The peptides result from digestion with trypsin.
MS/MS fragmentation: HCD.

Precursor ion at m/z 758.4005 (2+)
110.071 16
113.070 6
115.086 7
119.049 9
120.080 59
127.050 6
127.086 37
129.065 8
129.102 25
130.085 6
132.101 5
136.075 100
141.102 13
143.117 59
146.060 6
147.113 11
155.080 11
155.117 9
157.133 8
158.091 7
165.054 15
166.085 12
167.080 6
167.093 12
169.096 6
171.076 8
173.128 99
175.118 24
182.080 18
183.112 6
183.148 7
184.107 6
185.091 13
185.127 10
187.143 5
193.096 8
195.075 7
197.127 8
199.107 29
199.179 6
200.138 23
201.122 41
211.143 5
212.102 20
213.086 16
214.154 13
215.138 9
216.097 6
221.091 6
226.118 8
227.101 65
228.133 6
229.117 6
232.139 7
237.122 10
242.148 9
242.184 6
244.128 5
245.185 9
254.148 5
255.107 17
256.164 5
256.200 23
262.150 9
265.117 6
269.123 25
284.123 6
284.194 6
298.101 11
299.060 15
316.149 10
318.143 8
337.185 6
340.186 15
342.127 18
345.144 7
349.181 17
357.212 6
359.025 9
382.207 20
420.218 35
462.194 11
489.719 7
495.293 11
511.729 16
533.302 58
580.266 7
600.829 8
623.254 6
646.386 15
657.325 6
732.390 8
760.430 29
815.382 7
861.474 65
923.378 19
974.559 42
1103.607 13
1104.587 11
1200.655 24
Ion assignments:
m/z 175.12: y1 +R
m/z 262.15: y2 +S
m/z 349.18: y3 +S
m/z 420.22: y4 +A
m/z 533.30: y5 +L
m/z 646.39: y6 +I
m/z 760.43: y7 +N
m/z 861.47: y8 +T
m/z 974.56: y9 +L
m/z 1103.61: y10 +E
m/z 1200.66: y11 +P
m/z 600.83: y11^2
m/z 201.12: b2 +SL
m/z 316.15: b3 +D
m/z 158.09: y1-17
m/z 183.11: b2-18
m/z 173.13: a2
m/z 340.19: internal PEL
m/z 342.13: internal DPE
Shortlist:
#1 SLDPELTNILASSR, 99%
PTMs: none
Share of listed intensity explained: 33%
Bond coverage: 12 of 13
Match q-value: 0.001
Measured neutral mass: 1514.786 Da